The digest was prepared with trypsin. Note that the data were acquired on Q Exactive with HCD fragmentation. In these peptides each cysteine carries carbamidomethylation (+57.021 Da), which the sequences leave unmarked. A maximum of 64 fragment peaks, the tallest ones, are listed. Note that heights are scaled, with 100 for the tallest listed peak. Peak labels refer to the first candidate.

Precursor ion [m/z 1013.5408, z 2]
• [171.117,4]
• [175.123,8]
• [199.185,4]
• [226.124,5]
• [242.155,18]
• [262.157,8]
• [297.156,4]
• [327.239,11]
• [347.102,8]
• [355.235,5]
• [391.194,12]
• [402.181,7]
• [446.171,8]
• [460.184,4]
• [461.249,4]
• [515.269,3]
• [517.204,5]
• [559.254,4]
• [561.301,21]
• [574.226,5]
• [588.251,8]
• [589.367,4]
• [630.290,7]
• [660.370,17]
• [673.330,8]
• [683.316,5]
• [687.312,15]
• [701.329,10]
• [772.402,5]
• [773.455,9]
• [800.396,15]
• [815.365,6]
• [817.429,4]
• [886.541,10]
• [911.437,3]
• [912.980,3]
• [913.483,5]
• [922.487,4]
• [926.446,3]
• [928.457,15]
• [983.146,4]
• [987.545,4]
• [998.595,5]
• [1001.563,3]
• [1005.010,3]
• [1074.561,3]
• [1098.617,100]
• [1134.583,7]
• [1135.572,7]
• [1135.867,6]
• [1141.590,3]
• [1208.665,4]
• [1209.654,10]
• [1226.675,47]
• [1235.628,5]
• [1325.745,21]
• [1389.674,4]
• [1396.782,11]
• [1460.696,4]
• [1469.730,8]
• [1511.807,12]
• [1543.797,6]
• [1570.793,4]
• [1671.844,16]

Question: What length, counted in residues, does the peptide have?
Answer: 19 residues.

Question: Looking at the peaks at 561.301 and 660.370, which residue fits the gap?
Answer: Gap of 99.069 observed, consistent with residue mass 99.068 for valine (V).

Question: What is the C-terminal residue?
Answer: R (arginine).

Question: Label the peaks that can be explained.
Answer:
391.194  y3 +ESR
561.301  y5 +GI
660.370  y6 +V
773.455  y7 +I
886.541  y8 +L
1001.563  y9 +D
1098.617  y10 +P
1226.675  y11 +Q
1325.745  y12 +V
1396.782  y13 +A
1511.807  y14 +D
1671.844  y15 +C
355.235  b4
515.269  b5 +C
630.290  b6 +D
701.329  b7 +A
800.396  b8 +V
928.457  b9 +Q
1208.665  y11-18
1209.654  y11-17
683.316  b7-18
911.437  b9-17
327.239  a4
673.330  a7
772.402  a8
347.102  internal CDA
402.181  internal GAIC
446.171  internal CDAV
460.184  internal AICD

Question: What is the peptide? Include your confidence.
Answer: LGAICDAVQPDLIVGIESR
Est. probability: 99%